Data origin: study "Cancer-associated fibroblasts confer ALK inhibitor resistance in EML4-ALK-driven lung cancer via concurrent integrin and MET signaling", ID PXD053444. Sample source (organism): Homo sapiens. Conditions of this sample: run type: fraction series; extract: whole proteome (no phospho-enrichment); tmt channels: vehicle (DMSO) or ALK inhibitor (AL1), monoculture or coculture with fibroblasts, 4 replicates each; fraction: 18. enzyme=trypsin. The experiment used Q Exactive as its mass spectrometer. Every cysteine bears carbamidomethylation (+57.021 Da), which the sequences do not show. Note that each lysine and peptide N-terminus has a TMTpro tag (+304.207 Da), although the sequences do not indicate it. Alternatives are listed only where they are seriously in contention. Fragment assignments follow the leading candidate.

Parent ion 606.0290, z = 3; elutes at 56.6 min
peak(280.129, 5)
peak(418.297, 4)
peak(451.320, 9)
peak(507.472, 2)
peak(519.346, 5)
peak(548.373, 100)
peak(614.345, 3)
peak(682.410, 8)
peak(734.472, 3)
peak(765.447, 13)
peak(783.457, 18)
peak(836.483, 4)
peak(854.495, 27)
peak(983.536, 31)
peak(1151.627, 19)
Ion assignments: y1 = 451.320, y2 = 548.373, y4 = 734.472, b1 = 418.297, b2 = 519.346, b3 = 682.410, b4 = 783.457, b5 = 854.495, b6 = 983.536, b4-H2O = 765.447, b5-H2O = 836.483, b8-H2O = 1151.627
Ranked matches:
1. LTYTAEVSVPK (confidence 99%)
Modified residues: only the fixed ones | Monoisotopic mass: 1815.0639 Da | Mass error: +0.7 ppm | Explained intensity: 96% | Bonds covered: 9 of 10 | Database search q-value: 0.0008 | Source protein: Leukotriene A-4 hydrolase (LTA4H, P09960) | Protein positions: 155-165 | Stretches of unproven order: S8-V9